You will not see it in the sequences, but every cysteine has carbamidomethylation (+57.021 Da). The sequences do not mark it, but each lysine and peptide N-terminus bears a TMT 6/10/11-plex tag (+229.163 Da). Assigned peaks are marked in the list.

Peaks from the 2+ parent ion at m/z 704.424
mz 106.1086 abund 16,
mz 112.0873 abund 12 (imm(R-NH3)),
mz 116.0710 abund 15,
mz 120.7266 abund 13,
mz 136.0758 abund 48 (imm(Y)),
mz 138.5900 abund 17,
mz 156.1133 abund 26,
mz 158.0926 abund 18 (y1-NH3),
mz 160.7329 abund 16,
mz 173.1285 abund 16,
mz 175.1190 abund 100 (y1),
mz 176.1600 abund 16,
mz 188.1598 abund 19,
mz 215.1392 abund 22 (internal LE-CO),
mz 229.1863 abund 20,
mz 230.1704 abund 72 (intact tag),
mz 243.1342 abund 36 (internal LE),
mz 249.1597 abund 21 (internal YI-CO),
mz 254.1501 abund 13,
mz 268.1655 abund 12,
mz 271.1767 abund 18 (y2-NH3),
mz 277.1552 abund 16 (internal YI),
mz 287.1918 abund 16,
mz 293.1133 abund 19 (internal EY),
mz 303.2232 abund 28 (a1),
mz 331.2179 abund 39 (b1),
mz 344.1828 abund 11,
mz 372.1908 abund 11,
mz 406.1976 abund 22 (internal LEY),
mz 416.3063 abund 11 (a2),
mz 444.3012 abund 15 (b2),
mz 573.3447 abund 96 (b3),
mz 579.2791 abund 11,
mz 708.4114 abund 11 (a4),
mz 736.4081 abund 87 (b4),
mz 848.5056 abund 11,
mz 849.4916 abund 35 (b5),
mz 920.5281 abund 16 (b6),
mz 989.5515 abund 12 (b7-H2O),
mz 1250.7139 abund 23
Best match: TLEYIASILR
Confidence: 0.99
Formula: C62[13C]4H111N14[15N]O18 | Intensity explained: 73% | Bond coverage: 7 of 9 | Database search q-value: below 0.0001 | Taxon: Drosophila melanogaster | Residues the ladder does not order: S7-L9

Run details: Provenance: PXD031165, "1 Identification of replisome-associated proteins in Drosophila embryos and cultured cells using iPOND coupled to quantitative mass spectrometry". Taxon: Drosophila melanogaster. Recorded for this sample: material: whole embryos; time: 3-5 h after egg laying (post-MZT); extract: iPOND streptavidin pull-down of EdU-labelled nascent chromatin; multiplexed conditions: EdU pulse and thymidine chase replicates. The proteins were cleaved with trypsin. Precursor fragmentation: HCD.